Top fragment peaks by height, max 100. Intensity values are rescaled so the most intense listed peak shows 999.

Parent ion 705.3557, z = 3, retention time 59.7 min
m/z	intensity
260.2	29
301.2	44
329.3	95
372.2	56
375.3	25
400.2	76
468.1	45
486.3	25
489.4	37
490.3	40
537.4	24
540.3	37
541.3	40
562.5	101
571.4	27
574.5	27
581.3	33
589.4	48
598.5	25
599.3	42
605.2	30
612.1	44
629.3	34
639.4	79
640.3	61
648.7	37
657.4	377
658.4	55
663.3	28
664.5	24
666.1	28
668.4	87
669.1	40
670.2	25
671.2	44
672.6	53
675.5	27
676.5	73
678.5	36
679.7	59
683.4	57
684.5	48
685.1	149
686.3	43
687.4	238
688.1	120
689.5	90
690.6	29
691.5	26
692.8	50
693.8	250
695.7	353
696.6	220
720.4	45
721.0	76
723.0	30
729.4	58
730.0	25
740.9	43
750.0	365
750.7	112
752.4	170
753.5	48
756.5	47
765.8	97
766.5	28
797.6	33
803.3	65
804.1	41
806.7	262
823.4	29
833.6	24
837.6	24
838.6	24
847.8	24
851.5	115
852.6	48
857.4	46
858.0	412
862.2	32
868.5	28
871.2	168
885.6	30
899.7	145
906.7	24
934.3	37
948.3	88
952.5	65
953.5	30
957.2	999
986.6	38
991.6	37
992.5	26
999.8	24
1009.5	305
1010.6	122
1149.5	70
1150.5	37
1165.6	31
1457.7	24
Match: SNN[+0.9840]GEIYLVHTEVPASLGGR
ID confidence: fairly high
Modified residues: deamidation on N3; Formula: C91H144N26O32; Precursor error: +0.6 ppm; Matched intensity: 37%; Bonds covered: 13 of 19; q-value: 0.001; Observed mass: 2113.045 Da; Residues the ladder does not order: S1-N2, P14-A15, S16-R20
Assigned peaks: 329.3 = y(7)^2; 489.4 = y(5); 562.5 = y(11)^2; 612.1 = y(12)^2; 639.4 = y(7)-H2O; 657.4 = y(7); 658.4 = y(7)+i; 668.4 = y(13)^2; 729.4 = b(13)^2; 750.0 = y(14)^2; 756.5 = y(8); 806.7 = y(15)^2; 871.2 = y(16)^2; 885.6 = y(9); 899.7 = y(17)^2; 948.3 = y(18)-H2O^2 or y(18)-NH3^2; 957.2 = y(18)^2; 986.6 = y(10); 991.6 = b(9); 992.5 = b(9)+i; 1457.7 = b(13)

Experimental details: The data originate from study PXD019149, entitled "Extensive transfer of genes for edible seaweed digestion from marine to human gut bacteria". The origin of the sample is Bacteroides thetaiotaomicron. Conditions of this sample: strain: 3731. Digestion enzyme: trypsin. Instrument used: LTQ Orbitrap Classic. Fragmentation used: CID. MS2 resolution: low (0.5 m/z tolerance).